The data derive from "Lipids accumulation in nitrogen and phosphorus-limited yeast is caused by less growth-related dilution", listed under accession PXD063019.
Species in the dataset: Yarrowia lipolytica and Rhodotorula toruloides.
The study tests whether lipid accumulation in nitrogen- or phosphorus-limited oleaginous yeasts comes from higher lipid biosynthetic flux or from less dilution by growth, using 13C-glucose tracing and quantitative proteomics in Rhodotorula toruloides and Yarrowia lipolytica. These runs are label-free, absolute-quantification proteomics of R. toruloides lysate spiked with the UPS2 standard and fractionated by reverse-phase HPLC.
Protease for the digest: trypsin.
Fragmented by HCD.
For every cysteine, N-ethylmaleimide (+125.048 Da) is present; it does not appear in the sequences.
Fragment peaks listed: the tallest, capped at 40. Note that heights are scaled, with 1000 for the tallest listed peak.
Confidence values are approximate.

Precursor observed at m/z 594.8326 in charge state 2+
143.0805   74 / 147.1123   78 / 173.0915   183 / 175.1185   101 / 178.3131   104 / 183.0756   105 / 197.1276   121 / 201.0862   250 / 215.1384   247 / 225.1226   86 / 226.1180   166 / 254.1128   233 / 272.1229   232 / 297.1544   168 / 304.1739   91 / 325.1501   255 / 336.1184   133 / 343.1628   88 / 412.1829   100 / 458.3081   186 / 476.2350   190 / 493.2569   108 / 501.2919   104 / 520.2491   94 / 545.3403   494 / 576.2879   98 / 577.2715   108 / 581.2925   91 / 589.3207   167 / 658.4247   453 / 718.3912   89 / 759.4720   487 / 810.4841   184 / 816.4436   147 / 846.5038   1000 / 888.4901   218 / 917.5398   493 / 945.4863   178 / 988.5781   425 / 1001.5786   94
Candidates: {"EAAASTLSGIIR": 0.99}
Modified residues: none; Monoisotopic mass: 1187.6510 Da; Error: -0.3 ppm; Bond coverage: 8 of 11; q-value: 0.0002; Precursor neutral mass: 1187.651 Da; Order not fixed by the main ion series: E1-A2, G9-I11
Peaks accounted for:
143.0805 internal AA
173.0915 a2+
175.1185 y1+
183.0756 b2-H2O+
197.1276 internal TL-H2O
201.0862 b2+
215.1384 internal TL
254.1128 b3-H2O+
272.1229 b3+
325.1501 b4-H2O+
343.1628 b4+
412.1829 b5-H2O+
458.3081 y4+
545.3403 y5+
658.4247 y6+
759.4720 y7+
846.5038 y8+
917.5398 y9+
988.5781 y10+